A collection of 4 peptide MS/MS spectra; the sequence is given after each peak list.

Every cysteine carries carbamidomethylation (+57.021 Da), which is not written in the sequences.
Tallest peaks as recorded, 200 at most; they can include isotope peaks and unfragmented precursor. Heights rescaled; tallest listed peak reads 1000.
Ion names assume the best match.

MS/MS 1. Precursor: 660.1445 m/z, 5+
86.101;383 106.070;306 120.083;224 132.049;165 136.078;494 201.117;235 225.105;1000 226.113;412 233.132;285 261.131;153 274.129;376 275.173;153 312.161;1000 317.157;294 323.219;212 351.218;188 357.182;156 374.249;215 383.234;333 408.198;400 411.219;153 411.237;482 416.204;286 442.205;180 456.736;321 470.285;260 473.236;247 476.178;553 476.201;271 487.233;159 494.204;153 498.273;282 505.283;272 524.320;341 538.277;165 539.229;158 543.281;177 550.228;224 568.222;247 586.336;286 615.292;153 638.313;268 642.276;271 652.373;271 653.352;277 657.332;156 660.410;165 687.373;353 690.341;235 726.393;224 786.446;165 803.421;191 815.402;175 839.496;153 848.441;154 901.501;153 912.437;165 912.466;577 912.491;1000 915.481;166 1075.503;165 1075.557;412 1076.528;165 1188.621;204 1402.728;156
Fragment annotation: 120.083 -> imm(F) | 136.078 -> imm(Y) | 274.129 -> b_3 | 275.173 -> y_2 | 374.249 -> y_3 | 416.204 -> b_5 | 456.736 -> y_7^2 | 487.233 -> b_6 | 505.283 -> y_4 | 538.277 -> y_8^2 | 615.292 -> b_7 | 815.402 -> y_6 | 912.466 -> y_7 | 1188.621 -> y_9 | 1402.728 -> y_11
First choice: AAMAAAQSGTPGPVFVELPVDVLYPYFMVQK (prob. 90%)

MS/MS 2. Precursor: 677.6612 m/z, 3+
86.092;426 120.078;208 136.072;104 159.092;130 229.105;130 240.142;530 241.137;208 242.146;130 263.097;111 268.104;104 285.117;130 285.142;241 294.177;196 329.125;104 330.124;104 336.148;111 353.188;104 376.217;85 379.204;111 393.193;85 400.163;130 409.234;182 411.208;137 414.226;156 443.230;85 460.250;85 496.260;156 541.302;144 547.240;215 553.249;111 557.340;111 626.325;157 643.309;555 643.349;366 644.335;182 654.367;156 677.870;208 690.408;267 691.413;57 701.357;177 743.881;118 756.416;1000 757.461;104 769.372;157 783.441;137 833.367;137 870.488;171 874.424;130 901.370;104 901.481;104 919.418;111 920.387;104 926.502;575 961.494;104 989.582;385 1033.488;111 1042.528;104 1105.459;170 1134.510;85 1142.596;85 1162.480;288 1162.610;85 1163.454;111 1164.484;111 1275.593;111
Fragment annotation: 120.078 -> imm(F) | 159.092 -> imm(W) | 400.163 -> b_3 | 409.234 -> y_3 | 496.260 -> y_4 | 547.240 -> b_4 | 553.249 -> b_9^2 | 756.416 -> y_6 | 901.370 -> b_8-H2O | 926.502 -> y_8 | 1105.459 -> b_9 | 1134.510 -> a_10 | 1162.480 -> b_10 | 1275.593 -> b_11
First choice: FHDFLGDSWGILFSHPR (prob. 90%)

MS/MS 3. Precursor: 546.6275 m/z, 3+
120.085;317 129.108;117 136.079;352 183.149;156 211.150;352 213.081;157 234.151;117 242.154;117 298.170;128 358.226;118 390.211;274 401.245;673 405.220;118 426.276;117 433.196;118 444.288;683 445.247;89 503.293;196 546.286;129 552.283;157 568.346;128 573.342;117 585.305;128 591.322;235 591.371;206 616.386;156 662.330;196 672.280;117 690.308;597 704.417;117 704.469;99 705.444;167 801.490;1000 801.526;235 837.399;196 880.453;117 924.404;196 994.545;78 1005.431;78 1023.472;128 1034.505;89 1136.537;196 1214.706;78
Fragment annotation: 136.079 -> imm(Y) | 401.245 -> y_7^2 | 426.276 -> y_4-H2O | 444.288 -> y_4 | 445.247 -> int. FPLS | 503.293 -> y_9^2 | 573.342 -> y_5-H2O | 690.308 -> b_7 | 801.490 -> y_7
First choice: SGYPDIGFPLFPLSK (prob. 90%)

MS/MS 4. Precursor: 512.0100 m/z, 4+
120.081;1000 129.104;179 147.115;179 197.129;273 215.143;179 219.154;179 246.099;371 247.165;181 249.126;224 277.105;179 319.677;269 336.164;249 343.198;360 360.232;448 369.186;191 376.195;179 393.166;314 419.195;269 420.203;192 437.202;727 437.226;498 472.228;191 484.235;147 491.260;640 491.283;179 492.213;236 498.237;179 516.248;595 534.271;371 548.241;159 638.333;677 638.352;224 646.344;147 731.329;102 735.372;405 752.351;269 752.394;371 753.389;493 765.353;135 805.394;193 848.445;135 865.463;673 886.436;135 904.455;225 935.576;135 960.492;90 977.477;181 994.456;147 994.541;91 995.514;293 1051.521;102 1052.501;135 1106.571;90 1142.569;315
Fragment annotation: 120.081 -> imm(F) | 129.104 -> y_1-H2O | 147.115 -> y_1 | 319.677 -> y_5^2 | 343.198 -> y_3-NH3 | 360.232 -> y_3 | 419.195 -> b_4-H2O | 437.202 -> b_4 | 491.260 -> y_4 | 516.248 -> b_5-H2O | 638.333 -> y_5 | 848.445 -> y_7-NH3 | 865.463 -> y_7 | 886.436 -> b_9-H2O | 904.455 -> b_9 | 977.477 -> y_8-NH3 | 1051.521 -> b_10
First choice: TSFTPVGDVFELNFMNVK (prob. 90%)

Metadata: The sample material stems from Homo sapiens. Deep single-shot proteome profiling of a human induced pluripotent stem cell line using a two-meter monolithic silica C18 capillary column without prefractionation. There are no experimental groups; runs appear to be repeated analyses of three samples. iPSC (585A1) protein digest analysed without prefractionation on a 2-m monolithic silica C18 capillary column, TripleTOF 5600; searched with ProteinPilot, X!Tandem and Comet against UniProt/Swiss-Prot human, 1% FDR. Peptides were produced with trypsin as the protease. MS/MS acquired on TripleTOF 5600.